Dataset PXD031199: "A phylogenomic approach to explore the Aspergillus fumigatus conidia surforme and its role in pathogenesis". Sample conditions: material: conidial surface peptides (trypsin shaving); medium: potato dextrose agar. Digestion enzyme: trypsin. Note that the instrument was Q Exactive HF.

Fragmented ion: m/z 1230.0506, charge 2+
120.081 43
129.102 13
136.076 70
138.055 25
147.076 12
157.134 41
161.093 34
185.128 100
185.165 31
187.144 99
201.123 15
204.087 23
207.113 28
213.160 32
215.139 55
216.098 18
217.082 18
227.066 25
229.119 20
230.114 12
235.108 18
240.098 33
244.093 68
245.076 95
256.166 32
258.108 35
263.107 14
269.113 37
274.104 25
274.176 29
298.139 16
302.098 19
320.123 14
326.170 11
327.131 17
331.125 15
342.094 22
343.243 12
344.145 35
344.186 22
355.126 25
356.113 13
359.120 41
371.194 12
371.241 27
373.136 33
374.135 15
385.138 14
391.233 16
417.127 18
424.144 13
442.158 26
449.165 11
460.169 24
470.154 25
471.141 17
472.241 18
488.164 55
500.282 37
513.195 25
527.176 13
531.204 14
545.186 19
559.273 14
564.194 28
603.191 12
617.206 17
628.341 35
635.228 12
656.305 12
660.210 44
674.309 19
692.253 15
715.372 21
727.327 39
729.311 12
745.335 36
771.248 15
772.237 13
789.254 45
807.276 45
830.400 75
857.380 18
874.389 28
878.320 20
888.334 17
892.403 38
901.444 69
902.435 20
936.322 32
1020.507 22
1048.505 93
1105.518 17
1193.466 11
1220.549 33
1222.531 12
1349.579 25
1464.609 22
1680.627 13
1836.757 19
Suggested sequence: RTIEQSDAFGDEDQDEVLAAYS
Confidence in the match: 0.99
Elemental formula: C103H155N27O43
Error: +3.8 ppm
Matched intensity: 37%
Bonds covered: 13 of 21
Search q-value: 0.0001
Protein match: Hydrophobic surface binding protein A-domain-containing protein (ALT_0314, A0AAN6BRX2)
Specificity: one end was not made by the enzyme
Residues the ladder does not order: R1-I3, Q14-E16, V17-A20, Y21-S22
Labelled peaks: b9 1048.505; b7 830.400; immonium Y 136.076; b8 901.444; DEDQ internal 488.164; immonium F 120.081; DQD internal 359.120; b4 500.282; y2 269.113; b5 628.341; DEV internal 344.145; EDQ internal 373.136; b11 1220.549; LAA internal 256.166; b3 371.241; SDA internal 274.104; b12 1349.579; EDQ-H2O internal 355.126; EQSD internal 460.169; a9 1020.507; b13 1464.609; b6 715.372; b16 1836.757; GDE internal 302.098; GDED internal 417.127; TIEQ internal 472.241; b10 1105.518; QSD internal 331.125; FGD internal 320.123; IEQ internal 371.194; y11-NH3 1222.531; a3 343.243; FGDE internal 449.165